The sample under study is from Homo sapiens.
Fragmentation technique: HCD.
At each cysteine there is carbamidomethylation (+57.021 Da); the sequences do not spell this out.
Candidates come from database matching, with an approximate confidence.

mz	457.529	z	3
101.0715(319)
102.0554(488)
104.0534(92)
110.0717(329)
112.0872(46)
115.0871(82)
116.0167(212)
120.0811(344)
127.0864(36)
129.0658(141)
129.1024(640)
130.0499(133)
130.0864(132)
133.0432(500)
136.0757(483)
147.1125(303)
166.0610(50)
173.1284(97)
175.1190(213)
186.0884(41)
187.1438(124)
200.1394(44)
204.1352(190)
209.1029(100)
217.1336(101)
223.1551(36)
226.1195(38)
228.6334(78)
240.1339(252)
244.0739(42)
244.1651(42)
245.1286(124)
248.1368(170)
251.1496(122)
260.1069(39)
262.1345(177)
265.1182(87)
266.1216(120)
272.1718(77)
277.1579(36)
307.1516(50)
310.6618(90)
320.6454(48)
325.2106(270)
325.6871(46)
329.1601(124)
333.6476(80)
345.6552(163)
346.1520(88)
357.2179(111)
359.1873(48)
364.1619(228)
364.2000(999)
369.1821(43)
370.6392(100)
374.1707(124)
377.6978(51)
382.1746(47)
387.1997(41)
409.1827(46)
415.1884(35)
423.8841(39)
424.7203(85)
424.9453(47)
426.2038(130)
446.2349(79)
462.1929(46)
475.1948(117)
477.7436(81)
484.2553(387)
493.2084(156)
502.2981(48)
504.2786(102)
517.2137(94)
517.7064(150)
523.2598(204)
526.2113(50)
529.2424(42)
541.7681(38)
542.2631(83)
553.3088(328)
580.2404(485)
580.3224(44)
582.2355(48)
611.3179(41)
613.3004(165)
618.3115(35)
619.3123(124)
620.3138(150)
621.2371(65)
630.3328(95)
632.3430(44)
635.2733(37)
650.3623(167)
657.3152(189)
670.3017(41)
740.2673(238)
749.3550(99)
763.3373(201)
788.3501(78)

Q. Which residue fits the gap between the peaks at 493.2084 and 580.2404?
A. With a residue mass of 87.0320, serine (S) matches the gap of 87.0320.

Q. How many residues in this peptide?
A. It contains 11 residues.

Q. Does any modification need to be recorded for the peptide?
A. No reportable modification.

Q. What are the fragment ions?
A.
m/z 102.0554: a1
m/z 120.0811: imm(F)
m/z 129.1024: y1-H2O
m/z 130.0864: y1-NH3
m/z 133.0432: imm(C(cam))
m/z 147.1125: y1
m/z 204.1352: y2
m/z 240.1339: b2-H2O
m/z 307.1516: b5-H2O^2+
m/z 346.1520: y3-H2O
m/z 364.1619: y3
m/z 370.6392: y6^2+
m/z 374.1707: internal PFE
m/z 475.1948: y4-H2O
m/z 484.2553: b4-H2O
m/z 493.2084: y4
m/z 580.2404: y5
m/z 613.3004: b5-H2O
m/z 621.2371: internal PFECS
m/z 740.2673: y6

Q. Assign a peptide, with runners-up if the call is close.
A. EKPFECSECGK - secure

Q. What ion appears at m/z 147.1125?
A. It is y1 at m/z 147.1125: the last residue (K), charge 1+.